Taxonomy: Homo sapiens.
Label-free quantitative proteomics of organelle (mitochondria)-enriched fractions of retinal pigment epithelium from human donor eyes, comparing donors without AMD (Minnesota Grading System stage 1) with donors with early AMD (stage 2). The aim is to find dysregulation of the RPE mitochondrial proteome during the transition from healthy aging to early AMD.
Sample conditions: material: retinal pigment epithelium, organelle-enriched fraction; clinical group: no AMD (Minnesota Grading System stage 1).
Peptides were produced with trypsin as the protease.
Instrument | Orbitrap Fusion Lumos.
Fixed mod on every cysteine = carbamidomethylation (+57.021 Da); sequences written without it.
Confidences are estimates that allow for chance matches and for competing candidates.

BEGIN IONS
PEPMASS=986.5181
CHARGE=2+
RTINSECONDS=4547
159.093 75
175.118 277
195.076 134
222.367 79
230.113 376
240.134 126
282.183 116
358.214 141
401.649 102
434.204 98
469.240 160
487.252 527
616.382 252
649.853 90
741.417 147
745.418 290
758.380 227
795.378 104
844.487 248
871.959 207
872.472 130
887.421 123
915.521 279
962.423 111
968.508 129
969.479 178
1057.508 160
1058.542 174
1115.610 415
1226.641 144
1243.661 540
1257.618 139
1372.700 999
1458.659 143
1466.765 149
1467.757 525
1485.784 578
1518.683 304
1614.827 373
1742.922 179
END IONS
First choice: TQKEIEQEAAVELSQLR, near certain, 99%
Chemical formula: C83H142N24O31
Theoretical neutral mass: 1971.0273 Da
Error: -2.9 ppm
Cleavages seen: 11 of 16
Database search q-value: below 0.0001
Protein match: Cytochrome b-c1 complex subunit Rieske, mitochondrial (UQCRFS1, P47985)
Residues the ladder does not order: T1-Q2, E8-A9, L13-L16
Fragment matches: 175.118: y1; 230.113: b2; 469.240: b4-H2O; 487.252: b4; 616.382: y5; 745.418: y6; 844.487: y7; 871.959: y15^2+; 915.521: y8; 1057.508: b9; 1115.610: y10; 1226.641: y11-NH3; 1243.661: y11; 1372.700: y12; 1485.784: y13; 1614.827: y14; 1742.922: y15